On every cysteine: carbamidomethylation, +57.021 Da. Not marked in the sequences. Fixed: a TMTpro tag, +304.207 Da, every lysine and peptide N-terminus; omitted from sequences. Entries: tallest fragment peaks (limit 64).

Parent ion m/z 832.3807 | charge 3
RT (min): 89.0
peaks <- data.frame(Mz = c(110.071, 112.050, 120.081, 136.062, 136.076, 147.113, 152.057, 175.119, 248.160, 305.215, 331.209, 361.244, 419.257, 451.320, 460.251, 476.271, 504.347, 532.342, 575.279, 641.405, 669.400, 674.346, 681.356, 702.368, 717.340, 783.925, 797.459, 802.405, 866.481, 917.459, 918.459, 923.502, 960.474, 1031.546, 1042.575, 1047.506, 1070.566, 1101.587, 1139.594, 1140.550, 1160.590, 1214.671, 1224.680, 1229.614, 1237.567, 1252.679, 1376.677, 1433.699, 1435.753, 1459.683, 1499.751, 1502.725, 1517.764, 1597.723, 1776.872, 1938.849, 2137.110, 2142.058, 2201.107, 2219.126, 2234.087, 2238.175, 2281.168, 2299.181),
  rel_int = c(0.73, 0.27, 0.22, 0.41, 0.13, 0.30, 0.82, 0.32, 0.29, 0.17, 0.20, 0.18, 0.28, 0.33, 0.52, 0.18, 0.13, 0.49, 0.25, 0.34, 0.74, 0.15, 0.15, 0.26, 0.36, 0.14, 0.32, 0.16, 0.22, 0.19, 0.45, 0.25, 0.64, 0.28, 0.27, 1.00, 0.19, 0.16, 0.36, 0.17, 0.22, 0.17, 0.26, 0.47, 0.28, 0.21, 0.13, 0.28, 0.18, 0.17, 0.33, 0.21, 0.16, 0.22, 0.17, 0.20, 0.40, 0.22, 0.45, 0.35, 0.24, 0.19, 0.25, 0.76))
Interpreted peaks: 175.119 is y1+ +R | 331.209 is y3+ +GV | 460.251 is y4+ +E | 575.279 is y5+ +D | 674.346 is y6+ +V | 802.405 is y7+ +Q | 960.474 is y9+ +GT | 1047.506 is y10+ +S | 1160.590 is y11+ +L | 419.257 is b1+ +N | 532.342 is b2+ +L | 669.400 is b3+ +H | 797.459 is b4+ +Q | 1229.614 is y12-H3PO4+ | 1376.677 is y13-H3PO4+ | 1433.699 is y14-H3PO4+ | 866.481 is b5-H3PO4+ | 923.502 is b6-H3PO4+ | 1070.566 is b7-H3PO4+ | 1237.567 is b8-H3PO4+ | 504.347 is a2+ | 641.405 is a3+ | 110.071 is H immonium | 120.081 is F immonium | 305.215 is cleaved tag
Ranking:
- NLHQS(ph)GFS(ph)LSGTQVDEGVR (confidence 0.99)
Modifications: phosphorylation on S5 and phosphorylation on S8
Molecular formula: C93[13C]7H162N28[15N]2O40P2
Explained intensity: 45%
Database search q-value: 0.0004
Protein: Dihydropyrimidinase-related protein 3 (Dpysl3, Q62952)
Precursor neutral mass: 2494.120 Da

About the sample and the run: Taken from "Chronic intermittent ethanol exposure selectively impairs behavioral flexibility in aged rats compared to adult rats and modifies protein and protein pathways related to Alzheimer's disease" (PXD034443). Sample source (organism): Rattus norvegicus. The sample: material: hippocampus; time: young adult (8 weeks old at start); extract: phosphopeptide enrichment; tmt mix: ethanol gavage and water gavage rats; fraction: 10. Cleavage enzyme: trypsin. The mass spectrometer was Q Exactive HF.